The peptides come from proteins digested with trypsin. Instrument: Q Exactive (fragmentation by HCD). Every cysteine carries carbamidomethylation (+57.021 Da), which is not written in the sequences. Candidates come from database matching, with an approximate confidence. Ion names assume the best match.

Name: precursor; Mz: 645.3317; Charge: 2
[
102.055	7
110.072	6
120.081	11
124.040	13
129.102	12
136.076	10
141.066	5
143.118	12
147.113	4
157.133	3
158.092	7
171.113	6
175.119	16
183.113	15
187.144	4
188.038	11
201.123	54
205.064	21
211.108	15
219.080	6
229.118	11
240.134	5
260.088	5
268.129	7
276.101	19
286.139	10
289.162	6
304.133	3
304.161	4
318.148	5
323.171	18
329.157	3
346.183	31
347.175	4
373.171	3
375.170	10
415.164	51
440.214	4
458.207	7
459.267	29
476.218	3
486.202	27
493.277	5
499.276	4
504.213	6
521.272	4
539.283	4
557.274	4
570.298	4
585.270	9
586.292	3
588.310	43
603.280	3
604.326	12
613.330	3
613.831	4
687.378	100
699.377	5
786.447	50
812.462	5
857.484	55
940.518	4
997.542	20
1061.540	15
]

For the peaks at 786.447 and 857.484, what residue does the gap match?
The residue matching the gap of 71.037 is alanine (A), residue mass 71.037.

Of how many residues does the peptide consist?
13 residues long.

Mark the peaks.
102.06 (a1) | 143.12 (internal AV-CO) | 158.09 (y1-NH3) | 171.11 (internal AV) | 175.12 (y1) | 201.12 (a2) | 205.06 (internal GM(+15.99)) | 211.11 (b2-H2O) | 219.08 (internal M(+15.99)A) | 229.12 (b2) | 268.13 (b3-H2O) | 276.10 (internal GM(+15.99)A) | 286.14 (b3) | 289.16 (y3) | 304.13 (internal VGM(+15.99)) | 318.15 (internal M(+15.99)AV) | 329.16 (y4-NH3) | 346.18 (y4) | 375.17 (internal VGM(+15.99)A) | 415.16 (b4-H2O) | 440.21 (b5-CH4SO) | 459.27 (y5) | 476.22 (a5) | 486.20 (b5-H2O) | 504.21 (b5) | 539.28 (b6-CH4SO) | 570.30 (y6-H2O) | 585.27 (b6-H2O) | 588.31 (y6) | 603.28 (b6) | 613.33 (p-CH4SO 2+) | 613.83 (p-CH4SO 2+ M+1) | 687.38 (y7) | 786.45 (y8) | 857.48 (y9) | 940.52 (y10-CH4SO) | 997.54 (y11-CH4SO) | 1061.54 (y11)

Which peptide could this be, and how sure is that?
EVGM(+15.99)AVVELGGGR
Chance of being right: 99%
Not ruled out: nothing close